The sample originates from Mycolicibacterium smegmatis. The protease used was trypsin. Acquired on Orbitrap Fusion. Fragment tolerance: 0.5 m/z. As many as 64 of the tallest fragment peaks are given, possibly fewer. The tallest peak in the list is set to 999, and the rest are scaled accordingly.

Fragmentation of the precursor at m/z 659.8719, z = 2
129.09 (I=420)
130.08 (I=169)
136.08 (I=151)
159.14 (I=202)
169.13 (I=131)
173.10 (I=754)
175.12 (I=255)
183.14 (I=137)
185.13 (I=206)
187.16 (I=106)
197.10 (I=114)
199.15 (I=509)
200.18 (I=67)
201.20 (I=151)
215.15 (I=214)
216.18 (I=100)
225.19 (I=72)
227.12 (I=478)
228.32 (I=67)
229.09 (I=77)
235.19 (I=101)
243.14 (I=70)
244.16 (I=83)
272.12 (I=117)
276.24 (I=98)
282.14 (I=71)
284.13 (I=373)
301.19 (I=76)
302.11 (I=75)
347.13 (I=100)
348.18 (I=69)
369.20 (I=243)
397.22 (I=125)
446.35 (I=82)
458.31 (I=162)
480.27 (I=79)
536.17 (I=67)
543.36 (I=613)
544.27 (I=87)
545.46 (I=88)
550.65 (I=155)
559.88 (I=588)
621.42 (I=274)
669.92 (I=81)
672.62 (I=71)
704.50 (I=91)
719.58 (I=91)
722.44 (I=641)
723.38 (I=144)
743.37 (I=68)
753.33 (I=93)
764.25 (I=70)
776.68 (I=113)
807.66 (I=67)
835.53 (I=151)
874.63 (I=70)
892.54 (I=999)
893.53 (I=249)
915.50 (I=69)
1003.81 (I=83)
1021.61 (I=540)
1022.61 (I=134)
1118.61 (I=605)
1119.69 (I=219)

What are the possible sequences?
SLPEGLTYGLLR (confidence 99%)

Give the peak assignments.
136.08 -> immonium Y, 173.10 -> a2, 175.12 -> y1, 183.14 -> b2-H2O, 201.20 -> b2, 458.31 -> y4, 559.88 -> y10++, 621.42 -> y5, 722.44 -> y6, 723.38 -> y6 M+1, 835.53 -> y7, 874.63 -> y8-H2O, 892.54 -> y8, 893.53 -> y8 M+1, 1021.61 -> y9, 1022.61 -> y9 M+1, 1118.61 -> y10, 1119.69 -> y10 M+1